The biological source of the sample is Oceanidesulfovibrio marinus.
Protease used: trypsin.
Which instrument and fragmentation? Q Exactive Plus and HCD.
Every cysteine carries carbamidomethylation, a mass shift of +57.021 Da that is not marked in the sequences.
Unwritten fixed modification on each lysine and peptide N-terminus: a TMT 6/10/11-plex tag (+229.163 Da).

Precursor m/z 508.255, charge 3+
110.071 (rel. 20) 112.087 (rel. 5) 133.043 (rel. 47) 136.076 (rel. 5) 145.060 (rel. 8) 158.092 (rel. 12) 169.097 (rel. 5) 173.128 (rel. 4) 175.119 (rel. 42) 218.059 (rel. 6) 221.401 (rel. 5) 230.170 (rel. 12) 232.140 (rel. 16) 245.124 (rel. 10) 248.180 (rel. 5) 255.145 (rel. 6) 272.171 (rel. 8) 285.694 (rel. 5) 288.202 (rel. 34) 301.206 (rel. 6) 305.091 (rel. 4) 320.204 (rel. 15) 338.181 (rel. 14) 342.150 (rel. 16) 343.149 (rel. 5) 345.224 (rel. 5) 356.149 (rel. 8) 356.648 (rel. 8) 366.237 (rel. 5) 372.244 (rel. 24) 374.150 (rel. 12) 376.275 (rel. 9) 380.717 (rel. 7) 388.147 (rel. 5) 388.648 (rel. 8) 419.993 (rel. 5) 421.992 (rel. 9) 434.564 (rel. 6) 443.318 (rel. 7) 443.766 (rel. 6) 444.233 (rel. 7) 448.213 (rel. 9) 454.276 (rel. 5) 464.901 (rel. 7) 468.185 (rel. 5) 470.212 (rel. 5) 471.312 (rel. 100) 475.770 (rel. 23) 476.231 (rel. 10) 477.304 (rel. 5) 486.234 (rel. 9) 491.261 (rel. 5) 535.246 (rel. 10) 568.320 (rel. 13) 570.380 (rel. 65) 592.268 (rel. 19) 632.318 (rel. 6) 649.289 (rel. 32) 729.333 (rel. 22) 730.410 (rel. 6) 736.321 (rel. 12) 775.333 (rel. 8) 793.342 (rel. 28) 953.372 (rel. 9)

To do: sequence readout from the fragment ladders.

The precursor m/z of 508.255 at charge 3+ translates to a neutral mass of 1521.743 Da.

Beginning at water plus a proton (19.018), read the y ions from the C-terminus:
y1 175.119: +156.101 = R
y2 232.140: +57.021 = G
y4 448.213: +216.073 = a gap that could be D + T, or E + S
y5 535.246: +87.033 = S
y6 592.268: +57.022 = G
y7 649.289: +57.021 = G
y8 736.321: +87.032 = S
y9 793.342: +57.021 = G
y10 953.372: +160.030 = C(+57.02)
Mass difference, last y ion to MH+: 569.38 = a stretch that the mass alone does not identify

b series, N-terminal residue first, counted from a proton (1.007):
b1 301.206: +300.199 = A with the terminal +229.16
b2 372.244: +71.038 = A
b3 471.312: +99.068 = V
b4 570.380: +99.068 = V
b5 730.410: +160.030 = C(+57.02)

These singly charged ions give only part of the sequence: AAVVCGSGGS(216.073 Da)GR.

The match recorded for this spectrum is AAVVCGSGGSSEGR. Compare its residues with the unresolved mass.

216.073 Da is SE, whose residues add up to 216.075.
Total: 1521.741 Da calculated, 1521.743 Da from the precursor.

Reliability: near certain, 99%
Annotated peaks: 175.119 -> y1 +R, 232.140 -> y2 +G, 448.213 -> y4 +SE, 535.246 -> y5 +S, 592.268 -> y6 +G, 649.289 -> y7 +G, 736.321 -> y8 +S, 793.342 -> y9 +G, 953.372 -> y10 +C, 301.206 -> b1 +A, 372.244 -> b2 +A, 471.312 -> b3 +V, 570.380 -> b4 +V, 730.410 -> b5 +C, 158.092 -> y1-NH3, 775.333 -> y9-H2O, 468.185 -> y10-H2O²⁺, 443.318 -> a3, 145.060 -> internal-GS, 218.059 -> internal-CG, 305.091 -> internal-CGS, 112.087 -> imm. R-NH3, 133.043 -> imm. C(cam), 230.170 -> intact tag